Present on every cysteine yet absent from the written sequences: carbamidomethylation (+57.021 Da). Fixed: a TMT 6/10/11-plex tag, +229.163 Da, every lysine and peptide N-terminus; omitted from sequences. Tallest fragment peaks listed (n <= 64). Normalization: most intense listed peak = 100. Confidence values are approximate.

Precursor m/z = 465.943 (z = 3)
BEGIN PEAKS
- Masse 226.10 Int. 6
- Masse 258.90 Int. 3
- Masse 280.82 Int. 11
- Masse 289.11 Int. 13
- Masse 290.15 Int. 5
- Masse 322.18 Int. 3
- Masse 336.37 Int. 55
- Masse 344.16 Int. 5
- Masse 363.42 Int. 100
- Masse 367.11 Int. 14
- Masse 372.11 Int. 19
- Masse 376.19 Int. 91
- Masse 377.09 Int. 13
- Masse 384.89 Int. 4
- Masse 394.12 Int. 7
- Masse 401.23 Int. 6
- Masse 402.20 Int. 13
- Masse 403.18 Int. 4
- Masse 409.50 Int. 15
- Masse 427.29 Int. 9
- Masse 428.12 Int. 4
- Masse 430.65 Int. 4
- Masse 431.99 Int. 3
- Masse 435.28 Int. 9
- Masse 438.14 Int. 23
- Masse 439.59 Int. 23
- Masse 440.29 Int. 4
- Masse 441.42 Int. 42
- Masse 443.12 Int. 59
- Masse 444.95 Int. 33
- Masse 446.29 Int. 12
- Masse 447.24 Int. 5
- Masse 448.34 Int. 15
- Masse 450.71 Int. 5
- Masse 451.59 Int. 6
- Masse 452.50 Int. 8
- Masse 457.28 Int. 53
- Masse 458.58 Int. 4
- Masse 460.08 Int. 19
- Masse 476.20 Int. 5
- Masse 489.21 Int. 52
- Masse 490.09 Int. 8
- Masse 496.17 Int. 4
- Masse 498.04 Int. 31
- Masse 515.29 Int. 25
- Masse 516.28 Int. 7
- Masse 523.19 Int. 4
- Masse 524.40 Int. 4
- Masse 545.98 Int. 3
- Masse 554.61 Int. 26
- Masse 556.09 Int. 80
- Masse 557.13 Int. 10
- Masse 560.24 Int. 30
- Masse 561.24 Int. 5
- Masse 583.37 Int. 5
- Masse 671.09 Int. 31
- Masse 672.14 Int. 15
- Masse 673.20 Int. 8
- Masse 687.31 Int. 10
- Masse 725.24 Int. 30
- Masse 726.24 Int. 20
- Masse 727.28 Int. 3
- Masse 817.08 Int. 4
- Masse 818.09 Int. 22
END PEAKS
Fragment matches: y4 = 402.20, y5 +I = 515.29, y7 +PI = 725.24, y7++ = 363.42, y8++ +Q = 427.29, b4 = 671.09, b6++ +PI = 441.42, b7++ +I = 498.04, b8++ +I = 554.61, y3 or a1 = 289.11, parent-H2O+++ = 460.08, y4 isotope = 403.18, y5 isotope = 516.28, b4 isotope = 672.14
Call: SEPQPIIIGGR (0.95)
Mods: only the fixed ones; Chemical formula: C59[13C]4H107N16[15N]O18; Share of listed intensity explained: 31%; Backbone bonds with an ion: 5 of 10; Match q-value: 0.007; Protein: Roundabout homolog 2 (Robo2, Q7TPD3); Residues: 830-840; Order not shown by the fragments: S1-P3, P5-I6, G9-R11

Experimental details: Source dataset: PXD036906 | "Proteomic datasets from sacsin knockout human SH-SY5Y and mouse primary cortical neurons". Sample source (organism): Mus musculus. The sample was digested using trypsin. Fragmentation was carried out by CID. The fragment scans are low resolution (about ±0.5 m/z).